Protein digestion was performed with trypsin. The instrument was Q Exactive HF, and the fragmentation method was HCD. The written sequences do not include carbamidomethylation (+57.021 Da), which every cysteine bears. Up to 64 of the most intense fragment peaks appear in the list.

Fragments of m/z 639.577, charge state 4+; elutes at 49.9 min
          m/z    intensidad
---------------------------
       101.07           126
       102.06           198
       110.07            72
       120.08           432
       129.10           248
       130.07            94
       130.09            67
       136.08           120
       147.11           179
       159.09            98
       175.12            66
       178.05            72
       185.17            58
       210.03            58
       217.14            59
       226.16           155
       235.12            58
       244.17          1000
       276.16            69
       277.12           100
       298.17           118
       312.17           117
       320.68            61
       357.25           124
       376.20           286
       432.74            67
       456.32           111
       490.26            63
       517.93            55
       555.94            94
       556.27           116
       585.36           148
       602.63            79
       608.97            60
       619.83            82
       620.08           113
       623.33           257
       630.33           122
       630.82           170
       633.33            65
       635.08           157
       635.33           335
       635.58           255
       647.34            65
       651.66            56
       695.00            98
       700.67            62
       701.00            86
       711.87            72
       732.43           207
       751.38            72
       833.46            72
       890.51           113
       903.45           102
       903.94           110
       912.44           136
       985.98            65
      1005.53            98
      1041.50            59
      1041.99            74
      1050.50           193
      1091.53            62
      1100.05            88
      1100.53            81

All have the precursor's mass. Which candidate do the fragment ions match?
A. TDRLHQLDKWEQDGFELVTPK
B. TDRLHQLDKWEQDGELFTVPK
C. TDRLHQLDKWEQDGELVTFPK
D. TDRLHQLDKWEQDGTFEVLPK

Option D: TDRLHQLDKWEQDGTFEVLPK. Matched ions (b and y): 13 for A, 13 for B, 13 for C and 22 for D.

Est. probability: 99%
Peak annotations:
- 244.17: y2
- 120.08: immonium F
- 635.33: p-NH3(4+)
- 376.20: b6(2+)
- 623.33: b5
- 635.58: p-NH3(4+) isotope
- 129.10: y1-H2O
- 732.43: y6
- 102.06: immonium E
- 1050.50: b17(2+)
- 147.11: y1
- 635.08: p-H2O(4+)
- 226.16: y2-H2O
- 585.36: y5
- 912.44: b15(2+)
- 101.07: immonium Q
- 357.25: y3
- 312.17: b5(2+)
- 556.27: b13(3+) isotope
- 890.51: y8
- 456.32: y4
- 903.94: b15-NH3(2+)
- 903.45: b15-H2O(2+)
- 277.12: internal FE
- 159.09: immonium W
- 1005.53: y9
- 555.94: b13(3+)
- 1100.05: b18(2+)
- 1041.99: b17-NH3(2+)
- 711.87: b11(2+)
- 751.38: b6
- 110.07: immonium H
- 432.74: b7(2+)
- 130.09: y1-NH3
- 985.98: b16(2+)
- 647.34: b10(2+)
- 490.26: b8(2+)
- 700.67: b17(3+)
- 1091.53: b18-NH3(2+)
- 1041.50: b17-H2O(2+)
- 235.12: b4-NH3(2+)